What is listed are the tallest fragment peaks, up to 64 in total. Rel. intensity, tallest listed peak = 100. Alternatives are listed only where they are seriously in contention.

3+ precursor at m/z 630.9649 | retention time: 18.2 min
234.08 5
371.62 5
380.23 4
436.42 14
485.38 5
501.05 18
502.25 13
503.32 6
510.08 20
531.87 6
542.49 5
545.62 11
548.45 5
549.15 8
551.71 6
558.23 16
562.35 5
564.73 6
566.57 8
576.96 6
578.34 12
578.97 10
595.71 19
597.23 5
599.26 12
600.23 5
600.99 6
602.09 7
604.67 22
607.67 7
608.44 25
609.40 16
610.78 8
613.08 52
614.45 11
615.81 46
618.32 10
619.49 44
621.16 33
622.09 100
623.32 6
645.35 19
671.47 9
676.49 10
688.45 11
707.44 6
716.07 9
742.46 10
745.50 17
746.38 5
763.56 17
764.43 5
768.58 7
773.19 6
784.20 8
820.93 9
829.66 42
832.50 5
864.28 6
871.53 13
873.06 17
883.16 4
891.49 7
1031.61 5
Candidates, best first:
* (+57.02)-RQAEEAEEQSNTNLSK 55%
* RQAEE(+57.02)AEEQSNTNLSK 10%
* RQAE(+57.02)EAEEQSNTNLSK 5%
Precursor neutral mass: 1889.873 Da
What each peak is, taking the likeliest candidate:
234.08  y2
562.35  y5
676.49  y6
763.56  y7
891.49  y8
610.78  y11++
671.47  b5
742.46  b6
871.53  b7
436.42  b7++
501.05  b8++
564.73  b9++
608.44  b10++
716.07  b12++
829.66  b14++
873.06  b15++
599.26  b10-H2O++
764.43  y7 isotope

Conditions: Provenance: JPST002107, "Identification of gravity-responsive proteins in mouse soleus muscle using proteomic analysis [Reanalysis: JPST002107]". Species: Mus musculus. The protein sample was treated with trypsin for digestion. Instrument used: LTQ Orbitrap Elite. Fragmentation used: CID. Low-resolution MS/MS; allow 0.5 m/z on fragment masses.